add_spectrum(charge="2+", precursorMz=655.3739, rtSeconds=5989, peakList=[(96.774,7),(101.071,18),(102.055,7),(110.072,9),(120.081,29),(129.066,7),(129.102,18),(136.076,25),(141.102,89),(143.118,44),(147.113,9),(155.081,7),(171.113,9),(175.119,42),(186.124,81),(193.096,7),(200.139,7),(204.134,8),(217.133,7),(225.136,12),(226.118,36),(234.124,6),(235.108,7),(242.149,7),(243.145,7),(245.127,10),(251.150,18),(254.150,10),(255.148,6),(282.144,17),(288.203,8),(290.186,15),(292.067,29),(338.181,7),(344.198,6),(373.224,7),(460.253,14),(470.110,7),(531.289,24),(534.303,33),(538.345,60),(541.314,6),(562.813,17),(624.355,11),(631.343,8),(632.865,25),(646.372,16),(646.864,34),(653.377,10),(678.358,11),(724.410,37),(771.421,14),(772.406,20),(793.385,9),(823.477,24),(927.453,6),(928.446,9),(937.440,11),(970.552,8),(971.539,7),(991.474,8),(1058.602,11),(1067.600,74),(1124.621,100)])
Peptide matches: {"[Carbamidomethyl]-KGPFVADHLLR": "low", "K[Carbamidomethyl]GPFVADHLLR": "very low"}
Positional isomers that this scan does not fully resolve.
Ion assignments (first sequence): 110.072 -> H immonium, 120.081 -> F immonium, 143.118 -> int VA-CO, 155.081 -> int GP, 171.113 -> int VA, 175.119 -> y1, 186.124 -> b1, 217.133 -> int PF-CO, 225.136 -> b2-H2O, 226.118 -> b2-NH3, 243.145 -> b2, 245.127 -> int PF, 251.150 -> int HL, 288.203 -> y2, 344.198 -> int PFV, 534.303 -> y9++, 538.345 -> y4, 562.813 -> y10++, 646.372 -> precursor-H2O++, 646.864 -> precursor-NH3++, 653.377 -> y5, 724.410 -> y6, 823.477 -> y7, 970.552 -> y8, 1067.600 -> y9, 1124.621 -> y10

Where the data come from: Experimental condition: organism: Synechococcus; treatment: cyanophage infection. Digestion was done with trypsin. The peptide ions were fragmented by HCD; the mass spectrometer was Q Exactive.